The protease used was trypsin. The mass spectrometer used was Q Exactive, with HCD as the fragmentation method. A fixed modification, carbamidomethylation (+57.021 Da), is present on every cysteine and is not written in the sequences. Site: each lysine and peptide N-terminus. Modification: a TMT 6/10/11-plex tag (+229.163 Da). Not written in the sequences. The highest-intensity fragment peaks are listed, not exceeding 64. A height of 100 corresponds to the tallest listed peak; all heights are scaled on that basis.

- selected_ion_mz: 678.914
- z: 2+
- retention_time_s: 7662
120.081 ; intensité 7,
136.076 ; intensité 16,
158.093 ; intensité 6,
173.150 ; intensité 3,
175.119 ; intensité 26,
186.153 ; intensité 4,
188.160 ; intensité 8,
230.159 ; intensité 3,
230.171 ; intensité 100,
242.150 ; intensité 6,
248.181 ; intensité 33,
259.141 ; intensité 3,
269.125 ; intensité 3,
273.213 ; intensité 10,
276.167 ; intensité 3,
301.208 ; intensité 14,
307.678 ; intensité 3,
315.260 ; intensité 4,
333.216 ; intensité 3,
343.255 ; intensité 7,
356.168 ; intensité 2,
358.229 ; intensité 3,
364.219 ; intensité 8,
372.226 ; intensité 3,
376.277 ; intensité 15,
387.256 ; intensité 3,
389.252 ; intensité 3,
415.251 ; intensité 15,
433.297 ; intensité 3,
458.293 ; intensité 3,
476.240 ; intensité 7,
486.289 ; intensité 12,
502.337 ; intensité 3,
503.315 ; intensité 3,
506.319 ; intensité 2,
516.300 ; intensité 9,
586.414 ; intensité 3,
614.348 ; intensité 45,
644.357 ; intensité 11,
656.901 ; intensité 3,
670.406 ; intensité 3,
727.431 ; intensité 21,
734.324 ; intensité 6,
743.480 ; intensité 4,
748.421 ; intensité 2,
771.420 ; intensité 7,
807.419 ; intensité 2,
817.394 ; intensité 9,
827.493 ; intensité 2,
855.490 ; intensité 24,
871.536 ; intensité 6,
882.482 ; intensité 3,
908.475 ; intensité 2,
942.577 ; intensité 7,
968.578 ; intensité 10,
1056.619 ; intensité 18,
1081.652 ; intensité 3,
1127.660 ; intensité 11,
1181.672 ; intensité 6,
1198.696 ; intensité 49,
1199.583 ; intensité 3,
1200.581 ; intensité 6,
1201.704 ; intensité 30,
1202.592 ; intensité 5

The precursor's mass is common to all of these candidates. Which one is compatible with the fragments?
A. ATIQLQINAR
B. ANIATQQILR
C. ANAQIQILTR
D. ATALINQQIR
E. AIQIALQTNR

Option C: ANAQIQILTR. In terms of matched b and y ions, the counts are 3 for A, 5 for B, 16 for C, 3 for D and 3 for E.

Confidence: 0.99
Labelled peaks:
mz,ion
175.119,y1
276.167,y2
389.252,y3
502.337,y4
743.480,y6
871.536,y7
942.577,y8
1056.619,y9
301.208,b1
415.251,b2
486.289,b3
614.348,b4
727.431,b5
855.490,b6
968.578,b7
1081.652,b8
158.093,y1-NH3
259.141,y2-NH3
372.226,y3-NH3
273.213,a1
387.256,a2
458.293,a3
827.493,a6
670.406,prec-NH3 2+
230.171,intact tag